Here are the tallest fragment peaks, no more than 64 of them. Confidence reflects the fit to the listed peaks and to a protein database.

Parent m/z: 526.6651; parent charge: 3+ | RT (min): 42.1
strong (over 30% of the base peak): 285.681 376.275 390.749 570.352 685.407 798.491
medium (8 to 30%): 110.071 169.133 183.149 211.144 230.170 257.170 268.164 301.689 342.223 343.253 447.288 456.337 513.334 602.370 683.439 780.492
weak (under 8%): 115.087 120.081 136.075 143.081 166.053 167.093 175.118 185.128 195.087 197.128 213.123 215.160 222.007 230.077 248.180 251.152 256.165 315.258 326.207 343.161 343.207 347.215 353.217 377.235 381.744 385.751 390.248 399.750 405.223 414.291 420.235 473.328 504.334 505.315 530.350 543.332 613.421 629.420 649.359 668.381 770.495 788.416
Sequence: (+229.16)-ILNDIPIGHK(+229.16)
Estimated confidence: very high
Lower-ranked matches: none
PTMs: a TMT 6/10/11-plex tag on the N-terminus and a TMT 6/10/11-plex tag on K10; Formula: C67[13C]8H126N16[15N]2O18; Share of listed intensity explained: 74%; Bond coverage: 8 of 9; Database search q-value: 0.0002; Protein: Flagellar biosynthesis protein FlgA (DQK91_14345, A0A6P1ZDE8); Position in protein: 43-52; Organism: Oceanidesulfovibrio marinus
Peak annotations:
b_4: 685.41
y_5++: 390.75
y_1: 376.28
y_3: 570.35
b_5: 798.49
y_3++: 285.68
y_5: 780.49
y_2++: 257.17
int(IP-CO): 183.15
whole tag: 230.17
y_2: 513.33
y_4: 683.44
b_1: 343.25
imm H: 110.07
int(IP): 211.14
int(PIG): 268.16
b_2: 456.34
y_4++: 342.22
y_6++: 447.29
int(GH): 195.09
a_1: 315.26
a_5: 770.50
int(GH-CO): 167.09
int(ND): 230.08
int(LND): 343.16
b_4-NH3: 668.38
int(PIGH): 405.22

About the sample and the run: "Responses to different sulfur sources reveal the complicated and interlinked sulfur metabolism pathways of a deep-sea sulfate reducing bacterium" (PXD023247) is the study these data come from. Taxonomy: Oceanidesulfovibrio marinus. Recorded for this sample: run type: fraction series; strain: CS1; material: cells. Digestion of the proteins employed trypsin. Acquisition details: instrument Q Exactive Plus, fragmentation HCD.